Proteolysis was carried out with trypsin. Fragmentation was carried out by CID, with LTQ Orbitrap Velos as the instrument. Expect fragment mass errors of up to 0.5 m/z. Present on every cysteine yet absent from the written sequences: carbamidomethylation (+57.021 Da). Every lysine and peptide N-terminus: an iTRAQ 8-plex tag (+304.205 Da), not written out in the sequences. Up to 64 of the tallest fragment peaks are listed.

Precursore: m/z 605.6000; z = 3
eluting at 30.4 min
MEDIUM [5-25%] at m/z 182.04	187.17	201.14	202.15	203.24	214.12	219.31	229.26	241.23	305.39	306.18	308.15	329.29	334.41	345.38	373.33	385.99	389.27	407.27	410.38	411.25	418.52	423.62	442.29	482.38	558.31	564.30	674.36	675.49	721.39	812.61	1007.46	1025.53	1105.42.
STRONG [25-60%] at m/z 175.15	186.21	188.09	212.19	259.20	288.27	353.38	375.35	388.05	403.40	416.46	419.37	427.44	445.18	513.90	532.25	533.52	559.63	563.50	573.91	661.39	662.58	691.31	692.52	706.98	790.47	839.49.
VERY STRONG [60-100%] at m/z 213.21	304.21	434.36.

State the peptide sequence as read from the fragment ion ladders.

Neutral precursor mass: 1813.778 Da, from m/z 605.6000 at charge 3+.

y series | from C-terminus | start H2O + H+ (19.018):
y1 175.15: +156.13 = R
y2 304.21: +129.06 = E
y3 403.40: +99.19 = V
y4 532.25: +128.85 = E
y5 661.39: +129.14 = E
y6 790.47: +129.08 = E
Whole peptide (MH+) minus the last y ion: 1024.32 = a gap of unknown composition

For the b series, read from the N-terminus and start from a proton (1.007):
b1 434.36: +433.35 = E with the terminal +304.21
b2 563.50: +129.14 = E
b3 692.52: +129.02 = E
b4 839.49: +146.97 = maybe F, or M(+15.99)
b(n) 1025.53: +186.04 = maybe W, or A + D, or E + G, or S + V; order not shown

Result: EEE(146.97 Da)(186.04 Da)EEEVER, incomplete where a mass is shown.

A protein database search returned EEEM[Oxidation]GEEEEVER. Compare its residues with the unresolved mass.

146.97 Da is M[Oxidation], whose residues add up to 147.035.
186.04 Da is GE, whose residues add up to 186.064.
Peptide mass: 1813.783 Da (calculated).

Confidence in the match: very strong
Marked peaks:
y1 175.15
y2 304.21
y3 403.40
y4 532.25
y5 661.39
y6 790.47
y11^2 691.31
b1 434.36
b2 563.50
b3 692.52
b4 839.49
b6 1025.53
b9^2 706.98
b3-18 674.36